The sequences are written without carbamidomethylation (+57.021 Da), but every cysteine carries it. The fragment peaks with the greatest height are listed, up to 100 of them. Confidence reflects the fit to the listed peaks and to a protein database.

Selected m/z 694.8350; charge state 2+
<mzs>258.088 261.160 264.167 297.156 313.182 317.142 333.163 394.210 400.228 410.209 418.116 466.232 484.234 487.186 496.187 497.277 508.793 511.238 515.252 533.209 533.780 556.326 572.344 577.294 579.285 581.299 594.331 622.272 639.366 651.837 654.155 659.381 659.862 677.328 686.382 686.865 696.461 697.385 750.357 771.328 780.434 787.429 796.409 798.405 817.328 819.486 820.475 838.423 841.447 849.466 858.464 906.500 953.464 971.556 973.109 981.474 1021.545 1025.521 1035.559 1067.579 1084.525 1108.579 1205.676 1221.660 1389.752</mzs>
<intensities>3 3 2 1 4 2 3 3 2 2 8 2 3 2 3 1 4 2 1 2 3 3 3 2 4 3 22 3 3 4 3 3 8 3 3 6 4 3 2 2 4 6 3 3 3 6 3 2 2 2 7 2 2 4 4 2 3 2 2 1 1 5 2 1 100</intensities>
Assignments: 418.116 -> b3; 858.464 -> y8; 787.429 -> y7; 971.556 -> y9; 659.381 -> y6; 572.344 -> y5; 258.088 -> b2; 261.160 -> y2; 817.328 -> b7; 841.447 -> y8-NH3
Peptide candidates: {"CPCLAQSPTLNK": "fairly confident, 90%"}
Precursor error: -2.4 ppm | Cleavages seen: 7 of 11 | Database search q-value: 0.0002 | Neutral mass: 1387.655 Da

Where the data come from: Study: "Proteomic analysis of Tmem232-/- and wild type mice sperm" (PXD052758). Species sampled: Mus musculus. Protease used: trypsin. Mass spectrometer used: timsTOF Pro. The peak lists were processed by MaxQuant, which moves fragments of known charge to their 1+ m/z.